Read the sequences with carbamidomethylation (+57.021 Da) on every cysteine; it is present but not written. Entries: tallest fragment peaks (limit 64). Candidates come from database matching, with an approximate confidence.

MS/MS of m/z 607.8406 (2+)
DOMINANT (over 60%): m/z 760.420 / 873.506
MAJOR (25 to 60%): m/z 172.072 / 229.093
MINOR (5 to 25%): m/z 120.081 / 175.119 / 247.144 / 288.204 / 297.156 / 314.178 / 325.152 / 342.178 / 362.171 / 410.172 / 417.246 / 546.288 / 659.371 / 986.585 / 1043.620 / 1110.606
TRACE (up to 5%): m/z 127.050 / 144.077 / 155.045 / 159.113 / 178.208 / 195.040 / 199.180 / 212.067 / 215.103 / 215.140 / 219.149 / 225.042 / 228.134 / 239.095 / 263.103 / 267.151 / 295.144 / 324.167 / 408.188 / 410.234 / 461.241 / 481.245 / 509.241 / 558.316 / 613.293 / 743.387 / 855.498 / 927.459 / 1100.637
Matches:
1) NGGLITLEELR | 99%
Mods: none; Calculated mass: 1213.6667 Da; Error: -0.0 ppm; Share of listed intensity explained: 80%; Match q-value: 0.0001; Observed mass: 1213.667 Da; Order taken from the database: none
Peak annotations: a2+ 144.077, b2-NH3+ 155.045, b2+ 172.072, y1+ 175.119, b3-NH3+ 212.067, int. IT 215.140, int. GGL 228.134, b3+ 229.093, y2+ 288.204, b4-H2O+ 324.167, b4-NH3+ 325.152, b4+ 342.178, y3+ 417.246, y4+ 546.288, y5+ 659.371, y6+ 760.420, y7-H2O+ 855.498, y7+ 873.506, y8+ 986.585, y9+ 1043.620, y10+ 1100.637

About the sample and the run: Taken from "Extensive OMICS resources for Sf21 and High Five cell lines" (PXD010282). Species in the dataset: Spodoptera frugiperda and Trichoplusia ni. The protease used was trypsin. Processing: isotope clusters collapsed and converted to charge 1; other peaks left as measured.